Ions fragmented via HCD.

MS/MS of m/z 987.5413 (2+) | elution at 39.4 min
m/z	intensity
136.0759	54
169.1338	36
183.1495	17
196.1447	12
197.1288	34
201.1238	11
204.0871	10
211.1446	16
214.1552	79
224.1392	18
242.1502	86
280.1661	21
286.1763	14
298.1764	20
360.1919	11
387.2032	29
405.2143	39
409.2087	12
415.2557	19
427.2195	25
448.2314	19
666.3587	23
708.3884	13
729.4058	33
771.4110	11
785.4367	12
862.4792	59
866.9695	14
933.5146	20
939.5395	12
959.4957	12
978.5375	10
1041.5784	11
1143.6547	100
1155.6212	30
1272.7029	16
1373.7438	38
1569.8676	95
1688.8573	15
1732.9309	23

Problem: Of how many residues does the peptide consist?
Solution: 18 amino acid residues.

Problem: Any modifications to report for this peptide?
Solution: Yes. To be listed: deamidation on Q7.

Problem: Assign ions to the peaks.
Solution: 415.26: y4, 666.36: y6 +HN, 862.48: y8 +PV, 933.51: y9 +A, 1143.65: y11 +PL, 1272.70: y12 +Q(deam), 1373.74: y13 +T, 1569.87: y15 +PV, 785.44: y15++, 1732.93: y16 +Y, 866.97: y16++, 242.15: b2 +QI, 405.21: b3 +Y, 224.14: b2-H2O, 387.20: b3-H2O, 771.41: b14-H2O++, 214.16: a2, 978.54: precursor-H2O++, 169.13: int. PV-CO, 183.15: int. PL-CO, 197.13: int. PV, 201.12: int. VT, 211.14: int. PL, 280.17: int. PVT-H2O, 298.18: int. PVT, 360.19: int. YPV, 427.22: int. PVTQ(deam), 448.23: int. PVHN, 136.08: Imm-Y

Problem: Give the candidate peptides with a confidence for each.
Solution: QIYPVTQ(deam)PLAPVHNPISV (0.99)

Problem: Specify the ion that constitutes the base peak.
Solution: At m/z 1143.6547: y11, corresponding to the last 11 residues (PLAPVHNPISV), charge 1+.

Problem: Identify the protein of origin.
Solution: Beta-casein (CSN2, P05814), residues 209 to 226.